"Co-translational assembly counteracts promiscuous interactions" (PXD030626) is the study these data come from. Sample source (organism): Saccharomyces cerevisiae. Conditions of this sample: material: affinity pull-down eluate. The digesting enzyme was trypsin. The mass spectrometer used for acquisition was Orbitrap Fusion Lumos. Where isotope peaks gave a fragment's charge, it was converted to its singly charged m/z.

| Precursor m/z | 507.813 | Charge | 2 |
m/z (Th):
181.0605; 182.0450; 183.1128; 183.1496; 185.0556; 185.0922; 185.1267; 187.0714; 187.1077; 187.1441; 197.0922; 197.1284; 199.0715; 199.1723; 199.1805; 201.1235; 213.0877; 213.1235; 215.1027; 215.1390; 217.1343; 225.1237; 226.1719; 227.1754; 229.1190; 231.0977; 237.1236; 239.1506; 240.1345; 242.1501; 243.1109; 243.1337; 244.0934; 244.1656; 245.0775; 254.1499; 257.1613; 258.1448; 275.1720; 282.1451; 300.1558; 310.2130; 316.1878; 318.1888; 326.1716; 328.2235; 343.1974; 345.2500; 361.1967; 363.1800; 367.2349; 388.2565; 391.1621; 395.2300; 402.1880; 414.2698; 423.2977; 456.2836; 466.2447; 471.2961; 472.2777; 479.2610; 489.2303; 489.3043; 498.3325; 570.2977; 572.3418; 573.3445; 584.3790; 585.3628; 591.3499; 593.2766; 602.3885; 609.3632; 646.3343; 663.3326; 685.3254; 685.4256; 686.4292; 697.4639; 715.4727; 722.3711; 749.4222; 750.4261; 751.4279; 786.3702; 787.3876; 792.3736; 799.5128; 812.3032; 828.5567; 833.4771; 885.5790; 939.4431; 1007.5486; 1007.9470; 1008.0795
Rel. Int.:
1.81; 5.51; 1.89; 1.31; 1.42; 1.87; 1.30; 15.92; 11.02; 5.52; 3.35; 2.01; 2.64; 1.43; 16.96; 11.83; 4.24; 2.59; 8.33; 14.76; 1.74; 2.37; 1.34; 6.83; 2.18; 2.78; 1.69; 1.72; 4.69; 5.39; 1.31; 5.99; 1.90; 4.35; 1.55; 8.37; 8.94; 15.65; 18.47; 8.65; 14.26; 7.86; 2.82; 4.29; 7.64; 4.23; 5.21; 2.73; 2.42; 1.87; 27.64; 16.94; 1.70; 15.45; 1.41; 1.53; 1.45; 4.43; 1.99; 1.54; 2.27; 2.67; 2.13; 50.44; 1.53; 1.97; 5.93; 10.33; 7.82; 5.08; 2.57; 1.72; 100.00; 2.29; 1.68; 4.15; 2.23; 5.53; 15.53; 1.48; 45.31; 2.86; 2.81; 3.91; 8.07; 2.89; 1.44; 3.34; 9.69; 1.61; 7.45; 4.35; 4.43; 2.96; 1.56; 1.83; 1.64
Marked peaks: b2 187.0714, int LT-CO 187.1441, int LT-H2O 197.1284, int LI-CO 199.1805, int LT 215.1390, int LI 227.1754, int LQ 242.1501, y2-H2O 257.1613, y2-NH3 258.1448, y2 275.1720, b3-H2O 282.1451, b3 300.1558, int ILT-H2O 310.2130, int ILT 328.2235, int TLQ 343.1974, y3 388.2565, b4-H2O 395.2300, int LTLQ 456.2836, y4-H2O 471.2961, y4-NH3 472.2777, y4 489.3043, y5-H2O 584.3790, y5-NH3 585.3628, y5 602.3885, b6-H2O 609.3632, y6-H2O 697.4639, y6 715.4727, y7 828.5567, y8 885.5790
Best candidate: EGLILTLQK 99%
Mods: none; Molecular formula: C46H83N11O14; Calculated monoisotopic mass: 1013.6121 Da; Share of listed intensity explained: 61%; Backbone bonds with an ion: 7 of 8; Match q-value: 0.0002; Species: Saccharomyces cerevisiae; Measured neutral mass: 1013.611 Da